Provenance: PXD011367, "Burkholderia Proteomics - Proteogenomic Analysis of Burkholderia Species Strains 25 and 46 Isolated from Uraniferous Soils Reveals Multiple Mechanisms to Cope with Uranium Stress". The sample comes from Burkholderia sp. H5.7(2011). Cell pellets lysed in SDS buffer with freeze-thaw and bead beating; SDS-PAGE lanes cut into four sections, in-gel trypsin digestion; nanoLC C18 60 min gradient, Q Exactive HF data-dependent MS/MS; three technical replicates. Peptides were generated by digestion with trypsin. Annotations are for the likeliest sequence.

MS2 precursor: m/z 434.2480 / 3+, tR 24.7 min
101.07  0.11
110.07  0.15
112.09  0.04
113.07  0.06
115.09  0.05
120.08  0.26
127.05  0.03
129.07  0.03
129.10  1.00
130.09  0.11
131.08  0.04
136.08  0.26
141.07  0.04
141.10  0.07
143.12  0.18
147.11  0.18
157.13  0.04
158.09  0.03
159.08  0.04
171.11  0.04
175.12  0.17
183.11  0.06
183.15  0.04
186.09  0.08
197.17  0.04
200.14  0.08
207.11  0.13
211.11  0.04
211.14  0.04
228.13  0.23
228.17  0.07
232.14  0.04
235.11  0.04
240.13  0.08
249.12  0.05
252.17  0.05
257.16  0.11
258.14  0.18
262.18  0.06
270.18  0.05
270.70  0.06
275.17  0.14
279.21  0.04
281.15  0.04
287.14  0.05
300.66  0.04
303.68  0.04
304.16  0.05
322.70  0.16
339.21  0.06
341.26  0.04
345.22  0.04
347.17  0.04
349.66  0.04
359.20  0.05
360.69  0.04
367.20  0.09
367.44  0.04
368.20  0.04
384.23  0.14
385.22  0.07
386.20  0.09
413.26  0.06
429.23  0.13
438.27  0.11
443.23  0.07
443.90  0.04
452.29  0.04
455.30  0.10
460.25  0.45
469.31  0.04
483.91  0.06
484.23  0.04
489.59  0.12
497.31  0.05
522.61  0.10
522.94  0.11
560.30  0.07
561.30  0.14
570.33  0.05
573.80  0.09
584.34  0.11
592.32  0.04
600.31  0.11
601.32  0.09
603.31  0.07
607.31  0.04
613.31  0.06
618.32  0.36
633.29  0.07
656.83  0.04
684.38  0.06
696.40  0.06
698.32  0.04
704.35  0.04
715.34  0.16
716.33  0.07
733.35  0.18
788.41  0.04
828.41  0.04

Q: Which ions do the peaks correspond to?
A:
- y1 +K, 147.11
- y2 +Q, 275.17
- y4 +GQ, 460.25
- y5 +T, 561.30
- y5 2+, 281.15
- y6 +G, 618.32
- y7 +D, 733.35
- b2 +VK, 228.17
- b3 +L, 341.26
- b4 +N, 455.30
- y1-H2O, 129.10
- y1-NH3, 130.09
- y2-H2O, 257.16
- y2-NH3, 258.14
- y3-H2O, 385.22
- y3-NH3, 386.20
- y4-NH3, 443.23
- y6-H2O, 600.31
- y6-H2O 2+, 300.66
- y7-H2O, 715.34
- y7-NH3, 716.33
- y8-H2O, 828.41
- y11-H2O 2+, 592.32
- b2-NH3, 211.14
- b4-NH3, 438.27
- TGQ internal, 287.14
- KLNL internal, 469.31
- Imm-Q, 101.07

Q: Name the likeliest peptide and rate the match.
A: VKLNLDGTGQQK
Confidence in the match: almost certain, 99%
Close rivals: none

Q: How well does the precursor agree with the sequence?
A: The computed m/z is 434.2455; the error is therefore +5.8 ppm.

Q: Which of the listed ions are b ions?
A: b2, b3 and b4.

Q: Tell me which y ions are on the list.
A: y1, y2, y4, y5, y6 and y7.